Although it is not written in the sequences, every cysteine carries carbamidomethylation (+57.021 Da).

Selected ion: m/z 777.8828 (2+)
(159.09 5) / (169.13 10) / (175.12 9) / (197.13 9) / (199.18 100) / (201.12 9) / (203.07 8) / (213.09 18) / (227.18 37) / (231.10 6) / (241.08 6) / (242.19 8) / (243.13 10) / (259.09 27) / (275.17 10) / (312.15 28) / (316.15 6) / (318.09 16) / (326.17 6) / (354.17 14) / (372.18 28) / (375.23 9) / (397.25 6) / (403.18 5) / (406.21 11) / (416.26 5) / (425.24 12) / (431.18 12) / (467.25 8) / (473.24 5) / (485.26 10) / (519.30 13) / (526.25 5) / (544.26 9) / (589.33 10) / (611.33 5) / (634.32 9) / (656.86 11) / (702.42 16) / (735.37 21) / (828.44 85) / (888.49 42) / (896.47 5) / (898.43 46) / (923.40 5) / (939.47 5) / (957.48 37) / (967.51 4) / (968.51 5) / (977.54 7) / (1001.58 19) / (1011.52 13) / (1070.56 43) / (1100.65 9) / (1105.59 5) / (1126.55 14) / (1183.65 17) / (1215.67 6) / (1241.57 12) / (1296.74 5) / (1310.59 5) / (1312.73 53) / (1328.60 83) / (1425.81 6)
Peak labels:
199.18 → a2
201.12 → y2-NH3
227.18 → b2
275.17 → y3
316.15 → internal ISD
318.09 → internal SDD
406.21 → y4
431.18 → internal ISDD
519.30 → y5
526.25 → b5-H2O
544.26 → b5
634.32 → y6
735.37 → y7
898.43 → y8
1011.52 → y9
1126.55 → y10
1241.57 → y11
1310.59 → y12-H2O
1328.60 → y12
What it could be:
#1 LISDDIYTDLMGAK: 0.90
Monoisotopic mass: 1553.7647 Da; Mass error: -8.8 ppm; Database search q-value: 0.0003; Protein's organism: Aquifex aeolicus; Neutral mass: 1553.751 Da; Stretches of unproven order: G12-K14

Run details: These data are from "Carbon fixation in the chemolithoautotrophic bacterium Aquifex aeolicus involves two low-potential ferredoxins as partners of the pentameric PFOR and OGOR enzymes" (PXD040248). Species sampled: Aquifex aeolicus. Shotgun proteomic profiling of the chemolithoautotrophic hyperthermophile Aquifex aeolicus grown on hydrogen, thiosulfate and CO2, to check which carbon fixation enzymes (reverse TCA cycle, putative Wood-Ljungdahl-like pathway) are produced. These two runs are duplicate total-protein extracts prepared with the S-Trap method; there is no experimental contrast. Recorded for this sample: strain: VF5; material: cells; medium: SME mineral medium with thiosulfate under H2/CO2; time: late exponential phase; extract: total protein extract (5% SDS), S-Trap digestion. The peptides come from proteins digested with trypsin. Instrument and fragmentation method: Q Exactive, HCD.